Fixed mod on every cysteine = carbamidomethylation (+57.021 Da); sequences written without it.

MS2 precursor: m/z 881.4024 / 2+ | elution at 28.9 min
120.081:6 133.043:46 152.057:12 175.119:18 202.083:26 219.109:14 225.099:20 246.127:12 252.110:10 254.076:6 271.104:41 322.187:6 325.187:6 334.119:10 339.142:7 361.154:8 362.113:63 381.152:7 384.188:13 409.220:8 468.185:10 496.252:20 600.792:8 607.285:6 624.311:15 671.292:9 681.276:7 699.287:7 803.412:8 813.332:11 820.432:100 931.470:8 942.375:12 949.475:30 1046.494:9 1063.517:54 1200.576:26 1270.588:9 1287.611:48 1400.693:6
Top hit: SNCISHNEPVQSSFR 0.99
Calculated monoisotopic mass: 1760.7900 Da
Intensity explained: 87%
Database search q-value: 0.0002
From protein: Aspartate carbamoyltransferase regulatory chain (pyrI, B4F2M1)
Residues: 112-126
Protein's organism: Proteus mirabilis
Precursor neutral mass: 1760.790 Da
Fragment annotation:
- F immonium, 120.081
- C(cam) immonium, 133.043
- y1, 175.119
- b2, 202.083
- internal SH, 225.099
- internal HN, 252.110
- y2, 322.187
- internal PVQ, 325.187
- a3, 334.119
- internal SHN, 339.142
- internal CIS, 361.154
- b3, 362.113
- internal HNE, 381.152
- y3, 409.220
- internal SHNE, 468.185
- y4, 496.252
- y10^2, 600.792
- y5-NH3, 607.285
- y5, 624.311
- a6, 671.292
- b6-H2O, 681.276
- b6, 699.287
- y7-NH3, 803.412
- b7, 813.332
- y7, 820.432
- y8-H2O, 931.470
- b8, 942.375
- y8, 949.475
- y9-NH3, 1046.494
- y9, 1063.517
- y10, 1200.576
- y11-NH3, 1270.588
- y11, 1287.611
- y12, 1400.693

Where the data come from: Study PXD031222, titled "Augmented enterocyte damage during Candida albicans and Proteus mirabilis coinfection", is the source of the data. Species listed for the study: Candida albicans and Proteus mirabilis HI4320. Sample details: strain: HI4320; medium: KBM cell culture medium; treatment: none (unconditioned medium); time: 5 h. Peptides were produced with trypsin as the protease. Data acquired on Q Exactive HF.